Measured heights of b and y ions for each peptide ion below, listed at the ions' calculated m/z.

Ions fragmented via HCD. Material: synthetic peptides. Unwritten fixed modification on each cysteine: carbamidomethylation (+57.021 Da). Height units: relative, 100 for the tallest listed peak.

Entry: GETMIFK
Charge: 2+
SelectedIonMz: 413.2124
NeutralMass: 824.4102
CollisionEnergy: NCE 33
productMz: [147.1128, 187.0713, 269.6565, 288.1190, 294.1812, 407.2653, 538.3058, 639.3535]
I: [44.0, 43.0, 2.0, 9.0, 100.0, 40.0, 23.0, 50.0]
label: ["y_1+", "b_2+", "y_4++", "b_3+", "y_2+", "y_3+", "y_4+", "y_5+"]

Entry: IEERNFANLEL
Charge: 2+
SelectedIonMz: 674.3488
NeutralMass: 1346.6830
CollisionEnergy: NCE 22
productMz: [132.1019, 243.1339, 261.1445, 374.2286, 430.7167, 487.7382, 528.2776, 544.2802, 559.3086, 608.8015, 642.3206, 789.3890, 860.4261, 974.4690, 1087.5531, 1105.5636, 1216.5957]
I: [5.0, 53.0, 19.0, 8.0, 2.0, 40.0, 2.0, 53.0, 2.0, 100.0, 4.0, 8.0, 20.0, 42.0, 55.0, 5.0, 10.0]
label: ["y_1+", "b_2+", "y_2+", "y_3+", "b_7++", "b_8++", "b_4+", "b_9++", "y_5+", "b_10++", "b_5+", "b_6+", "b_7+", "b_8+", "b_9+", "y_9+", "b_10+"]

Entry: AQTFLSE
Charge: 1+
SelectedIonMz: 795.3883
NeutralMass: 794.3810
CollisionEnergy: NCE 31
productMz: [148.0604, 200.1030, 235.0925, 301.1506, 348.1765, 448.2191, 561.3031, 596.2926, 648.3351]
I: [4.3, 100.0, 45.7, 94.6, 17.4, 18.5, 13.0, 7.6, 6.5]
label: ["y_1+", "b_2+", "y_2+", "b_3+", "y_3+", "b_4+", "b_5+", "y_5+", "b_6+"]

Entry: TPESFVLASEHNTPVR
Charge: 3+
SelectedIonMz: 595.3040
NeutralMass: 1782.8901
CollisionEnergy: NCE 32
productMz: [175.1190, 199.1077, 274.1874, 328.1503, 362.1985, 371.2401, 415.1823, 426.7198, 470.2358, 472.2878, 505.7543, 562.2964, 586.3307, 599.7906, 611.8306, 656.8120, 661.3192, 685.3647, 707.3359, 723.3896, 728.8808, 774.4033, 793.4021, 841.9285, 845.4404, 852.4323, 939.4643, 1010.5014, 1123.5854, 1222.6538, 1369.7223]
I: [22.5, 73.0, 2.2, 16.9, 34.8, 31.5, 10.1, 6.7, 23.6, 29.2, 41.6, 100.0, 57.3, 2.2, 47.2, 4.5, 9.0, 28.1, 3.4, 48.3, 79.8, 4.5, 49.4, 10.1, 2.2, 20.2, 58.4, 64.0, 43.8, 9.0, 2.2]
label: ["y_1+", "b_2+", "y_2+", "b_3+", "y_6++", "y_3+", "b_4+", "y_7++", "y_8++", "y_4+", "y_9++", "y_10++", "y_5+", "b_11++", "y_11++", "b_12++", "b_6+", "y_12++", "b_13++", "y_6+", "y_13++", "b_7+", "y_14++", "y_15++", "b_8+", "y_7+", "y_8+", "y_9+", "y_10+", "y_11+", "y_12+"]